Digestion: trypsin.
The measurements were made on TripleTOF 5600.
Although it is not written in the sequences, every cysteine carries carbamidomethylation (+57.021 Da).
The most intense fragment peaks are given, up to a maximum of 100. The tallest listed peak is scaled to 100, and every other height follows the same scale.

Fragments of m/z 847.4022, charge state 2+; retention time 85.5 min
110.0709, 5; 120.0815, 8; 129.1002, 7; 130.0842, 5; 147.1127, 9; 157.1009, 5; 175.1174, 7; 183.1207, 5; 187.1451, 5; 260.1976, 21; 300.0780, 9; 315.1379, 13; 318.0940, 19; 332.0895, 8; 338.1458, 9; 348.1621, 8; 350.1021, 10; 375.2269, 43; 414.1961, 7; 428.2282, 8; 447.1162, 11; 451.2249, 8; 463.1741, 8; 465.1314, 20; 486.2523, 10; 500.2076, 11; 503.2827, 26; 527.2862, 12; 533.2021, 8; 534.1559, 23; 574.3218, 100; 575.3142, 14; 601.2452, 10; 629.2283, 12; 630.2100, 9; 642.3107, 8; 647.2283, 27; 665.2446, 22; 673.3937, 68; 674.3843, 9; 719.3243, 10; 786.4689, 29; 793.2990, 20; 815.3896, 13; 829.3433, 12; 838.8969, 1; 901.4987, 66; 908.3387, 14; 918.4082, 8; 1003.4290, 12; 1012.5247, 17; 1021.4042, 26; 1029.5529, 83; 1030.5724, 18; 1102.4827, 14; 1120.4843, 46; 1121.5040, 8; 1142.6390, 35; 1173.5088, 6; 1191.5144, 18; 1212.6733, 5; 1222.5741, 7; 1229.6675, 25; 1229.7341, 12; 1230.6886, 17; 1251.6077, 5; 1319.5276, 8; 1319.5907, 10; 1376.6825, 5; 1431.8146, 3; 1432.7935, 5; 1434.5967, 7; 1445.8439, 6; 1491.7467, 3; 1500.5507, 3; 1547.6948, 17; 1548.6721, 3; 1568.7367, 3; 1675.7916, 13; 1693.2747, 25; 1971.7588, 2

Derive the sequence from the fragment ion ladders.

Precursor neutral mass is 1692.790 Da (m/z 847.4022, charge state 2+).

Series: y; read from: C-terminus; start: water plus a proton (19.018):
y1 147.1127: +128.0949 = K
y2 260.1976: +113.0849 = L/I
y3 375.2269: +115.0293 = D
y4 503.2827: +128.0558 = Q
y5 574.3218: +71.0391 = A
y6 673.3937: +99.0719 = V
y7 786.4689: +113.0752 = L/I
y8 901.4987: +115.0298 = D
y9 1029.5529: +128.0542 = Q
y10 1142.6390: +113.0861 = L/I
y11 1229.6675: +87.0285 = S
y13 1491.7467: +262.0792 = a gap, perhaps D + F, or D + M(+15.99), or M + M
What is left from the last y ion to MH+: 202.05 = a gap, perhaps D + S

From a start of one proton (1.007), the b ions read from the N-terminal end:
b? 318.0940: +317.0867 = a gap of unknown composition
b? 465.1314: +147.0374 = M(+15.99)
b? 665.2446: +200.1132 = a gap, perhaps L/I + S, or T + V
b? 793.2990: +128.0544 = Q
b? 908.3387: +115.0397 = D
b? 1021.4042: +113.0655 = L/I
b? 1120.4843: +99.0801 = V
b? 1191.5144: +71.0301 = A
b? 1319.5907: +128.0763 = Q
b? 1547.6948: +228.1041 = a gap, perhaps D + L/I, or E + V, or M + P, or N + N
From the last b ion to the whole peptide (MH+, less water): 128.09 = K

b 318.0940 plus y 1491.7467 differs from the neutral mass plus two protons by 115.04 = D

These singly charged ions give only part of the sequence: [gap 202.05]DM(ox)SLQDLVAQDLK. Read L as L or I.

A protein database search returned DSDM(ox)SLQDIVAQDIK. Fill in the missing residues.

202.05 = DS (calculated 202.059)
Whole peptide: calculated 1692.788 Da, measured 1692.790.

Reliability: 0.99
Fragment annotation: 130.0842 = y1-NH3, 147.1127 = y1, 260.1976 = y2, 300.0780 = b3-H2O, 318.0940 = b3, 332.0895 = int(SDM(ox)-H2O), 350.1021 = int(SDM(ox)), 375.2269 = y3, 414.1961 = int(VAQD), 447.1162 = b4-H2O, 465.1314 = b4, 486.2523 = y4-NH3, 503.2827 = y4, 534.1559 = b5-H2O, 574.3218 = y5, 601.2452 = b6-CH4SO, 647.2283 = b6-H2O, 665.2446 = b6, 673.3937 = y6, 786.4689 = y7, 793.2990 = b7, 838.8969 = precursor-NH3++, 901.4987 = y8, 908.3387 = b8, 1012.5247 = y9-NH3, 1021.4042 = b9, 1029.5529 = y9, 1102.4827 = b10-H2O, 1120.4843 = b10, 1142.6390 = y10, 1173.5088 = b11-H2O, 1191.5144 = b11, 1229.6675 = y11, 1319.5907 = b12, 1376.6825 = y12, 1434.5967 = b13, 1491.7467 = y13, 1547.6948 = b14